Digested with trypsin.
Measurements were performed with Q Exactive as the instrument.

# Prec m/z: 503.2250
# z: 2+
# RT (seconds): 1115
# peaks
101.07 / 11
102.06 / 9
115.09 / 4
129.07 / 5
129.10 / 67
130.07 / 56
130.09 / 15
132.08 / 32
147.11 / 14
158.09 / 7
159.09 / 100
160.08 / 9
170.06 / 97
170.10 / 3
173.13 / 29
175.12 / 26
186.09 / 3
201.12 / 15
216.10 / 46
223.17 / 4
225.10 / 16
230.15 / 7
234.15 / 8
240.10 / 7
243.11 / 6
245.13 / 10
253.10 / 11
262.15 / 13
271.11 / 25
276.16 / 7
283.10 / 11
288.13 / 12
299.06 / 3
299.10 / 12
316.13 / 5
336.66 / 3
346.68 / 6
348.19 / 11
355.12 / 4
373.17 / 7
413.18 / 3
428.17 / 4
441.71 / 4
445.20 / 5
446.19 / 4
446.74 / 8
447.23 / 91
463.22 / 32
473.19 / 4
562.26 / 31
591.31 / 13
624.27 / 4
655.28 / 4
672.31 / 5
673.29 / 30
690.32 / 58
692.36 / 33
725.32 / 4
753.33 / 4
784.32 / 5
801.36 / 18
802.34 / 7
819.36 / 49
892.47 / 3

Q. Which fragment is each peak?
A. y1 at 175.12; y2 at 262.15; y4 at 447.23; y5 at 562.26; y6 at 690.32; y7 at 819.36; b2 at 316.13; y1-NH3 at 158.09; y2-NH3 at 245.13; y6-H2O at 672.31; y6-NH3 at 673.29; y6-H2O²⁺ at 336.66; y7-H2O at 801.36; y7-NH3 at 802.34; a2 at 288.13; internal GQ at 186.09; immonium Q at 101.07; immonium E at 102.06; immonium W at 159.09

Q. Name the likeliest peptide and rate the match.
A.
1) WEQDGQSR	near certain

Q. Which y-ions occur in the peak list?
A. y1, y2, y4, y5, y6 and y7.

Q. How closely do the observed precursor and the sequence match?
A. Taking 503.2229 as the calculated m/z, the error equals +4.2 ppm.